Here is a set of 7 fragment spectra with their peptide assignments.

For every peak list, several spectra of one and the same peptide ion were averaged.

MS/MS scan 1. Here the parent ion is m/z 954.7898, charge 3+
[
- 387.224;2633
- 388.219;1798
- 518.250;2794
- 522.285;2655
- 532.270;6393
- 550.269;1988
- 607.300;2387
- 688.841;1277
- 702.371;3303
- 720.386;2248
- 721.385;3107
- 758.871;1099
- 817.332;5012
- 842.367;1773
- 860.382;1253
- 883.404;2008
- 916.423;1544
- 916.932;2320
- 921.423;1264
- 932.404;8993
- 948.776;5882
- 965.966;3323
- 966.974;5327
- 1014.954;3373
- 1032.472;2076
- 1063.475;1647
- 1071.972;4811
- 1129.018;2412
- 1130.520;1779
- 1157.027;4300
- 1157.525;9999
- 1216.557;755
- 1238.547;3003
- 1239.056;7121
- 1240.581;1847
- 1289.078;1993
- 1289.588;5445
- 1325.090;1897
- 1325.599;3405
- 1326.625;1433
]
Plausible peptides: {"TLATYGINAVC(cam)THLGC(cam)VVPW(ox)N(deam)GAENK": 0.90}
PTMs: carbamidomethylation on C11, carbamidomethylation on C16, oxidation on W20 and deamidation on N21; Theoretical neutral mass: 2861.3477 Da
Fragment matches:
[
- 387.224;2633 b4+
- 388.219;1798 unknown
- 518.250;2794 y5+
- 522.285;2655 a5+
- 532.270;6393 b5-H2O+
- 550.269;1988 b5+
- 607.300;2387 b6+
- 688.841;1277 unknown
- 702.371;3303 b7-H2O+
- 720.386;2248 b7+
- 721.385;3107 unknown
- 758.871;1099 unknown
- 817.332;5012 y7-H2O+
- 842.367;1773 unknown
- 860.382;1253 unknown
- 883.404;2008 y24+++
- 916.423;1544 b17++
- 916.932;2320 b17++ isotope
- 921.423;1264 unknown
- 932.404;8993 y8+
- 948.776;5882 parent-H2O+++
- 965.966;3323 b18++
- 966.974;5327 unknown
- 1014.954;3373 y18++
- 1032.472;2076 unknown
- 1063.475;1647 y19-NH3++
- 1071.972;4811 y19++
- 1129.018;2412 unknown
- 1130.520;1779 y10+
- 1157.027;4300 y21++
- 1157.525;9999 y21++ isotope
- 1216.557;755 unknown
- 1238.547;3003 y22++
- 1239.056;7121 y22++ isotope
- 1240.581;1847 unknown
- 1289.078;1993 y23++
- 1289.588;5445 y23++ isotope
- 1325.090;1897 unknown
- 1325.599;3405 unknown
- 1326.625;1433 unknown
]

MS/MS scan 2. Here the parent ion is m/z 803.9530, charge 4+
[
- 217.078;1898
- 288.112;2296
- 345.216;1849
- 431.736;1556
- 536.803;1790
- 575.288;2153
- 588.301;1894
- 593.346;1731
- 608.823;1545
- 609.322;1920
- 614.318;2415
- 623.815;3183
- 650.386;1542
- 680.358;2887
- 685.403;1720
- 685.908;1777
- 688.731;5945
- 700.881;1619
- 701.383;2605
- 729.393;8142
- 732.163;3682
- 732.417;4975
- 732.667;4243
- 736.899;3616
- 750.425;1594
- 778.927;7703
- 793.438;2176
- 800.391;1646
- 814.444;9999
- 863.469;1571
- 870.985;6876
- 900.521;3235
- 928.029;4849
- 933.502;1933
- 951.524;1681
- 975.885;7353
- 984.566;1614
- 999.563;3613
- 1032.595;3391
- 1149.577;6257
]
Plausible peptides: {"SEAPEPTRPAIPILLAVGAIHQHLIQN(deam)GLR": 0.95}
PTMs: deamidation on N27; Theoretical neutral mass: 3211.7830 Da
Fragment matches:
[
- 217.078;1898 b2+
- 288.112;2296 b3+
- 345.216;1849 y3+
- 431.736;1556 unknown
- 536.803;1790 unknown
- 575.288;2153 b11++
- 588.301;1894 y5+
- 593.346;1731 unknown
- 608.823;1545 y10++
- 609.322;1920 y10++ isotope
- 614.318;2415 unknown
- 623.815;3183 b12++
- 650.386;1542 unknown
- 680.358;2887 b13++
- 685.403;1720 unknown
- 685.908;1777 unknown
- 688.731;5945 y19+++
- 700.881;1619 y12++
- 701.383;2605 y6+
- 729.393;8142 y13++
- 732.163;3682 y27++++
- 732.417;4975 y27++++ isotope
- 732.667;4243 y27++++ 2nd isotope
- 736.899;3616 b14++
- 750.425;1594 unknown
- 778.927;7703 y14++
- 793.438;2176 b15++
- 800.391;1646 unknown
- 814.444;9999 y15++
- 863.469;1571 unknown
- 870.985;6876 y16++
- 900.521;3235 y25+++
- 928.029;4849 unknown
- 933.502;1933 unknown
- 951.524;1681 y8+
- 975.885;7353 unknown
- 984.566;1614 unknown
- 999.563;3613 y28+++
- 1032.595;3391 y19++
- 1149.577;6257 b11+
]

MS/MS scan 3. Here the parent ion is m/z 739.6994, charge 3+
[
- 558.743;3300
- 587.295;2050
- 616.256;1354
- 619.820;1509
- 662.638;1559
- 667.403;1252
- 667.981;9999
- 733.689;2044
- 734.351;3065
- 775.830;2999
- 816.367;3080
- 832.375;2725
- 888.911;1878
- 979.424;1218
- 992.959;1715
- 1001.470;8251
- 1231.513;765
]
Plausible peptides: {"SKPQLIATFN(deam)HYNDAFGHR": 0.99}
PTMs: deamidation on N10; Theoretical neutral mass: 2216.0763 Da
Fragment matches:
[
- 558.743;3300 y9++
- 587.295;2050 y5+
- 616.256;1354 y10++
- 619.820;1509 b11++
- 662.638;1559 unknown
- 667.403;1252 b6+
- 667.981;9999 y17+++
- 733.689;2044 parent-H2O+++
- 734.351;3065 unknown
- 775.830;2999 y13++
- 816.367;3080 y7+
- 832.375;2725 y14++
- 888.911;1878 y15++
- 979.424;1218 y8+
- 992.959;1715 y17-NH3++
- 1001.470;8251 y17++
- 1231.513;765 y10+
]

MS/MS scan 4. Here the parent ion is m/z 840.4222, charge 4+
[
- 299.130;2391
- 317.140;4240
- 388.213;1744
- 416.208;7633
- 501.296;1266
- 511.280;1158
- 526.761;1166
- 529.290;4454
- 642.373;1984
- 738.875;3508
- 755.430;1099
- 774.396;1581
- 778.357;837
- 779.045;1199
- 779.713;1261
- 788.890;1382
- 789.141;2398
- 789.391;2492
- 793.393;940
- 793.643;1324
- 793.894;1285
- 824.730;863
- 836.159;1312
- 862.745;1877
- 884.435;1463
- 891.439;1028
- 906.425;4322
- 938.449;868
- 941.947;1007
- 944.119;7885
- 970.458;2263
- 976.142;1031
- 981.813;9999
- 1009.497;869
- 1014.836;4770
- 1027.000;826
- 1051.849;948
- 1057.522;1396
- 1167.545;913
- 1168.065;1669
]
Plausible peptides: {"TSQVIIMNHPGQIGN(deam)GYAPVLDC(cam)HTSHIAVK": 0.99}
PTMs: deamidation on N15 and carbamidomethylation on C23; Theoretical neutral mass: 3357.6598 Da
Fragment matches:
[
- 299.130;2391 b3-H2O+
- 317.140;4240 b3+
- 388.213;1744 a4+
- 416.208;7633 b4+
- 501.296;1266 a5+
- 511.280;1158 b5-H2O+
- 526.761;1166 y9++
- 529.290;4454 b5+
- 642.373;1984 b6+
- 738.875;3508 b14++
- 755.430;1099 y7+
- 774.396;1581 y14++
- 778.357;837 unknown
- 779.045;1199 y22+++
- 779.713;1261 unknown
- 788.890;1382 unknown
- 789.141;2398 unknown
- 789.391;2492 unknown
- 793.393;940 y29++++
- 793.643;1324 y29++++ isotope
- 793.894;1285 y29++++ 2nd isotope
- 824.730;863 y23+++
- 836.159;1312 parent-NH3++++
- 862.745;1877 y24+++
- 884.435;1463 y16++
- 891.439;1028 unknown
- 906.425;4322 b17++
- 938.449;868 unknown
- 941.947;1007 b18++
- 944.119;7885 y26+++
- 970.458;2263 y18++
- 976.142;1031 unknown
- 981.813;9999 y27+++
- 1009.497;869 unknown
- 1014.836;4770 unknown
- 1027.000;826 y19++
- 1051.849;948 unknown
- 1057.522;1396 y29+++
- 1167.545;913 y10+
- 1168.065;1669 y22++
]

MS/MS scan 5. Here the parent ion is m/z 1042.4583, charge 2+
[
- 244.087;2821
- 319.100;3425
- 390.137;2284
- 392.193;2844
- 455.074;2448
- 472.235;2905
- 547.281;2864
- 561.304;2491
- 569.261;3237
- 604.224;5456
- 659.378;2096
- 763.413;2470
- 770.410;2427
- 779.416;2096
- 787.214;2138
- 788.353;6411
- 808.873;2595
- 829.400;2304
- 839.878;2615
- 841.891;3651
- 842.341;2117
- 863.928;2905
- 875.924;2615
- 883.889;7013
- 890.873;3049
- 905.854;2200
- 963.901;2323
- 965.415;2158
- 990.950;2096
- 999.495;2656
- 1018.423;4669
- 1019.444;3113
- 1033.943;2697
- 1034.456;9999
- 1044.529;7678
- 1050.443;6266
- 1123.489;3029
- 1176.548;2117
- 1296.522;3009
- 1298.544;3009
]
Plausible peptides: {"SAC(cam)SPTAIM(ox)VSIDC(cam)GQGGEK": 0.90}
PTMs: carbamidomethylation on C3, oxidation on M9 and carbamidomethylation on C14; Theoretical neutral mass: 2082.9020 Da
Fragment matches:
[
- 244.087;2821 int. GGE
- 319.100;3425 b3+
- 390.137;2284 unknown
- 392.193;2844 unknown
- 455.074;2448 unknown
- 472.235;2905 unknown
- 547.281;2864 unknown
- 561.304;2491 unknown
- 569.261;3237 unknown
- 604.224;5456 b6+
- 659.378;2096 unknown
- 763.413;2470 unknown
- 770.410;2427 unknown
- 779.416;2096 unknown
- 787.214;2138 unknown
- 788.353;6411 b8+
- 808.873;2595 unknown
- 829.400;2304 unknown
- 839.878;2615 y16++
- 841.891;3651 unknown
- 842.341;2117 unknown
- 863.928;2905 unknown
- 875.924;2615 unknown
- 883.889;7013 unknown
- 890.873;3049 unknown
- 905.854;2200 unknown
- 963.901;2323 unknown
- 965.415;2158 unknown
- 990.950;2096 unknown
- 999.495;2656 unknown
- 1018.423;4669 unknown
- 1019.444;3113 unknown
- 1033.943;2697 parent-NH3++
- 1034.456;9999 b10+
- 1044.529;7678 unknown
- 1050.443;6266 y10+
- 1123.489;3029 unknown
- 1176.548;2117 unknown
- 1296.522;3009 y12+
- 1298.544;3009 unknown
]

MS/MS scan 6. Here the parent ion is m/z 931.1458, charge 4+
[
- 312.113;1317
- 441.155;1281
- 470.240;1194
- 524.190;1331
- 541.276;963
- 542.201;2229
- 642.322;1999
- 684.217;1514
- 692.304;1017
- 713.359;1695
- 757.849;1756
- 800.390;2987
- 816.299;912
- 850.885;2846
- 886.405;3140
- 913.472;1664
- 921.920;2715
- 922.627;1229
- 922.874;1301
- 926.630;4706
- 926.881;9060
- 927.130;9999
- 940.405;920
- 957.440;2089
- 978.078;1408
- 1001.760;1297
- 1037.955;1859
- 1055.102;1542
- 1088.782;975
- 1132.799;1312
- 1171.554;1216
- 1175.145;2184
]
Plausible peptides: {"QAEETC(cam)ADDQKGDAEC(cam)AAAWDEVEELSATASHAR": 0.90}
PTMs: carbamidomethylation on C6 and carbamidomethylation on C16; Theoretical neutral mass: 3720.5540 Da
Fragment matches:
[
- 312.113;1317 b3-NH3+
- 441.155;1281 b4-NH3+
- 470.240;1194 y4+
- 524.190;1331 unknown
- 541.276;963 y5+
- 542.201;2229 b5-NH3+
- 642.322;1999 y6+
- 684.217;1514 unknown
- 692.304;1017 unknown
- 713.359;1695 y7+
- 757.849;1756 y14++
- 800.390;2987 y8+
- 816.299;912 b15-NH3++
- 850.885;2846 y15++
- 886.405;3140 y16++
- 913.472;1664 y9+
- 921.920;2715 y17++
- 922.627;1229 unknown
- 922.874;1301 unknown
- 926.630;4706 parent-H2O++++
- 926.881;9060 parent-NH3++++
- 927.130;9999 parent-NH3++++ isotope
- 940.405;920 unknown
- 957.440;2089 y18++
- 978.078;1408 y27+++
- 1001.760;1297 y28+++
- 1037.955;1859 unknown
- 1055.102;1542 y29+++
- 1088.782;975 y30+++
- 1132.799;1312 unknown
- 1171.554;1216 y11+
- 1175.145;2184 unknown
]

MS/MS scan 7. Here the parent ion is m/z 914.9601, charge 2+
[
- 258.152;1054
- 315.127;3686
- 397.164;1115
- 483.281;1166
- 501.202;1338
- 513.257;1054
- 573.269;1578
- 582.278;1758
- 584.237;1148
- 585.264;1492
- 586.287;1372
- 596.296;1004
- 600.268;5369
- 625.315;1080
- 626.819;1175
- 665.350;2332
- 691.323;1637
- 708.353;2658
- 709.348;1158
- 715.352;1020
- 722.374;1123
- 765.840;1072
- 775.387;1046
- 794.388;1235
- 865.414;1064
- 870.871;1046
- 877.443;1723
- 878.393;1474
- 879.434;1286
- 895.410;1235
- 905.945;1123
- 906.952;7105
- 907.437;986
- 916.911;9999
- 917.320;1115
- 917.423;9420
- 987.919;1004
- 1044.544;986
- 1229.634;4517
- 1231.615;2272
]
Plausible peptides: {"QDAVWPAALPDHPFHK": 0.90}
PTMs: none; Theoretical neutral mass: 1827.9057 Da
Fragment matches:
[
- 258.152;1054 unknown
- 315.127;3686 b3+
- 397.164;1115 b4-NH3+
- 483.281;1166 unknown
- 501.202;1338 unknown
- 513.257;1054 unknown
- 573.269;1578 unknown
- 582.278;1758 b5-H2O+
- 584.237;1148 unknown
- 585.264;1492 unknown
- 586.287;1372 unknown
- 596.296;1004 unknown
- 600.268;5369 b5+
- 625.315;1080 unknown
- 626.819;1175 unknown
- 665.350;2332 y5+
- 691.323;1637 b13-NH3++
- 708.353;2658 y12++
- 709.348;1158 unknown
- 715.352;1020 unknown
- 722.374;1123 unknown
- 765.840;1072 unknown
- 775.387;1046 unknown
- 794.388;1235 unknown
- 865.414;1064 unknown
- 870.871;1046 unknown
- 877.443;1723 y7+
- 878.393;1474 unknown
- 879.434;1286 unknown
- 895.410;1235 unknown
- 905.945;1123 parent-H2O++
- 906.952;7105 unknown
- 907.437;986 unknown
- 916.911;9999 unknown
- 917.320;1115 unknown
- 917.423;9420 unknown
- 987.919;1004 unknown
- 1044.544;986 y9-NH3+
- 1229.634;4517 y11+
- 1231.615;2272 unknown
]

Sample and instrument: The origin of the sample is Zea mays. Fragmentation technique: CID.